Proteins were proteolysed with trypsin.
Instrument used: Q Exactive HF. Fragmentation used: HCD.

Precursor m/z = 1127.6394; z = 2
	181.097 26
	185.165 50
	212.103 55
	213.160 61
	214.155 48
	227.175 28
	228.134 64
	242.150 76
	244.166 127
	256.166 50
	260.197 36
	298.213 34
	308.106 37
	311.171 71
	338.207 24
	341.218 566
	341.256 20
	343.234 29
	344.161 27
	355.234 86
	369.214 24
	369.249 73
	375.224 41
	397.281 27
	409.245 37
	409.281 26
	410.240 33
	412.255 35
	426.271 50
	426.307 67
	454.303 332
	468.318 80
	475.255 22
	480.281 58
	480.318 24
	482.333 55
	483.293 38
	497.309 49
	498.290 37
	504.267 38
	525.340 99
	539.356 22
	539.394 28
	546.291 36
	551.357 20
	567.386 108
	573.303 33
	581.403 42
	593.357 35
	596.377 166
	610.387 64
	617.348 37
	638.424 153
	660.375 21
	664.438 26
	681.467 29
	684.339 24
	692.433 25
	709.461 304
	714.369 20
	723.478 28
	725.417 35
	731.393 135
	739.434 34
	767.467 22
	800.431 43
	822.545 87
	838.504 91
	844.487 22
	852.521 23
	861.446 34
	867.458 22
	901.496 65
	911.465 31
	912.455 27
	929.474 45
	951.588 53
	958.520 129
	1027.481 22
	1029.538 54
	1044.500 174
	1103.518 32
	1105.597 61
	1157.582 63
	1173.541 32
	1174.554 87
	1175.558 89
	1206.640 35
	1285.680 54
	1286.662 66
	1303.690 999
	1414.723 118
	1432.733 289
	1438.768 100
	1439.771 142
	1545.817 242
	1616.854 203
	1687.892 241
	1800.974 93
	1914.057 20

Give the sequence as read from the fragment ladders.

Precursor neutral mass is 2253.264 Da (m/z 1127.6394, charge state 2+).

With water plus a proton (19.018) as the starting point, the y ladder from the C-terminus reads:
y2 260.197: +241.179 = a gap that may be K + L/I (this step gives no order)
y3 375.224: +115.027 = D
y4 504.267: +129.043 = E
y5 617.348: +113.081 = L/I
y6 731.393: +114.045 = N
y8 901.496: +170.103 = a gap that may be A + V, or G + L/I (this step gives no order)
y9 958.520: +57.024 = G
y10 1105.597: +147.077 = F
y11 1206.640: +101.043 = T
y12 1303.690: +97.050 = P
y13 1432.733: +129.043 = E
y14 1545.817: +113.084 = L/I
y15 1616.854: +71.037 = A
y16 1687.892: +71.038 = A
y17 1800.974: +113.082 = L/I
y18 1914.057: +113.083 = L/I
The whole peptide (MH+) lies 340.21 above the last y ion, matching a gap (residues unknown)

b series, N-terminal residue first, counted from a proton (1.007):
b2 213.160: +212.153 = a gap that may be L/I + V (this step gives no order)
b3 341.218: +128.058 = Q
b4 454.303: +113.085 = L/I
b5 567.386: +113.083 = L/I
b6 638.424: +71.038 = A
b7 709.461: +71.037 = A
b8 822.545: +113.084 = L/I
b9 951.588: +129.043 = E

Sequence with mass gaps: <212.153>QLLAALEPTFG<170.103>NLED<241.179>. Each L may be isoleucine.

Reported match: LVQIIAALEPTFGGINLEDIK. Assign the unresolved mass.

LV accounts for the 212.153 gap (calc. 212.152).
GI accounts for the 170.103 gap (calc. 170.106).
IK accounts for the 241.179 gap (calc. 241.179).
Its calculated mass is 2253.262 Da, and the precursor gives 2253.264.

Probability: 0.99
What each peak is: a2 at 185.165; b2 at 213.160; internal QI-CO at 214.155; internal II at 227.175; internal VQ at 228.134; internal QI at 242.150; internal IAA at 256.166; y2 at 260.197; internal IIA at 298.213; b3 at 341.218; internal QII at 355.234; internal IIAA at 369.249; y3 at 375.224; internal QIIA at 426.271; a4 at 426.307; b4 at 454.303; y4 at 504.267; a5 at 539.394; b5 at 567.386; internal PTFGGI at 573.303; y5 at 617.348; b6 at 638.424; a7 at 681.467; b7-NH3 at 692.433; b7 at 709.461; y6-NH3 at 714.369; y6 at 731.393; b8 at 822.545; y8 at 901.496; b9 at 951.588; y9 at 958.520; y10 at 1105.597; y11 at 1206.640; y12-H2O at 1285.680; y12-NH3 at 1286.662; y12 at 1303.690; y13-H2O at 1414.723; y13 at 1432.733; y14 at 1545.817; y15 at 1616.854; y16 at 1687.892; y17 at 1800.974; y18 at 1914.057